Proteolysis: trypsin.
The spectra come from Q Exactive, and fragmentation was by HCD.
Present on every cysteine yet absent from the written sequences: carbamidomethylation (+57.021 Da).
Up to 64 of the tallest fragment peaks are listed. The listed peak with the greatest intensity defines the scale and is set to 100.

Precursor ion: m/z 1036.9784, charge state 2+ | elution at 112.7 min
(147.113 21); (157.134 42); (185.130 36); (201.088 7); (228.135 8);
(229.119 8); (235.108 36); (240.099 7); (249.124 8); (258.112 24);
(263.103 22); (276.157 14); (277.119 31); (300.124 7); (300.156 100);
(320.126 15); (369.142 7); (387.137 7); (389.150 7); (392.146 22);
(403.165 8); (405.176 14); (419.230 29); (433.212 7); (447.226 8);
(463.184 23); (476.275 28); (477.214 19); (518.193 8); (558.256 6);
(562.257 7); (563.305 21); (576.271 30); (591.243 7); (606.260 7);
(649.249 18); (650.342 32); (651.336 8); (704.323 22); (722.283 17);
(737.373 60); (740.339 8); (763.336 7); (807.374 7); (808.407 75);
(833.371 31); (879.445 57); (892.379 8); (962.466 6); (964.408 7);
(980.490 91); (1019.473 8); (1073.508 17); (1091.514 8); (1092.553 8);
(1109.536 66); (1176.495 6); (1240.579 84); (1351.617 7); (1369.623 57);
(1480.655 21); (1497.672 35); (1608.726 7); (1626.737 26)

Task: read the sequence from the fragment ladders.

The precursor at m/z 1036.9784 with charge 2+ has a neutral mass of 2071.942 Da.

y ladder, read from the C-terminal end, beginning with water plus a proton (19.018):
y1 147.113: +128.095 = K
y2 276.157: +129.044 = E
y4 476.275: +200.118 = perhaps L/I + S, or T + V (order unknown)
y5 563.305: +87.030 = S
y6 650.342: +87.037 = S
y7 737.373: +87.031 = S
y8 808.407: +71.034 = A
y9 879.445: +71.038 = A
y10 980.490: +101.045 = T
y11 1109.536: +129.046 = E
y12 1240.579: +131.043 = M
y13 1369.623: +129.044 = E
y14 1497.672: +128.049 = Q
Going from the last y ion to the whole peptide (MH+): 575.28 = a gap, not read here

b series, read from the N-terminus, starting from a proton (1.007):
b2 185.130: +184.123 = perhaps A + L/I (order unknown)
b3 300.156: +115.026 = D
b4 447.226: +147.070 = F
b5 576.271: +129.045 = E
b6 704.323: +128.052 = Q
b7 833.371: +129.048 = E
b8 964.408: +131.037 = M

Sequence with mass gaps: <gap 184.123>DFEQEMETAASSS<gap 200.118>EK.

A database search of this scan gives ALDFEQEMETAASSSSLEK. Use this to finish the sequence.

Gap 184.123 -> AL (184.121)
Gap 200.118 -> SL (200.116)
Its calculated mass is 2071.926 Da, and the precursor gives 2071.942.

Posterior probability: 99%
Fragment annotation:
147.113 → y1
157.134 → a2
185.130 → b2
229.119 → internal LD
235.108 → internal DF-CO
249.124 → internal FE-CO
263.103 → internal DF
276.157 → y2
277.119 → internal FE
300.156 → b3
389.150 → internal QEM
392.146 → internal DFE
405.176 → internal FEQ
419.230 → a4
447.226 → b4
476.275 → y4
518.193 → internal EQEM
558.256 → b5-H2O
563.305 → y5
576.271 → b5
650.342 → y6
704.323 → b6
737.373 → y7
740.339 → y14-H2O++
808.407 → y8
833.371 → b7
879.445 → y9
964.408 → b8
980.490 → y10
1091.514 → y11-H2O
1109.536 → y11
1176.495 → b10-H2O
1240.579 → y12
1351.617 → y13-H2O
1369.623 → y13
1480.655 → y14-NH3
1497.672 → y14
1608.726 → y15-H2O
1626.737 → y15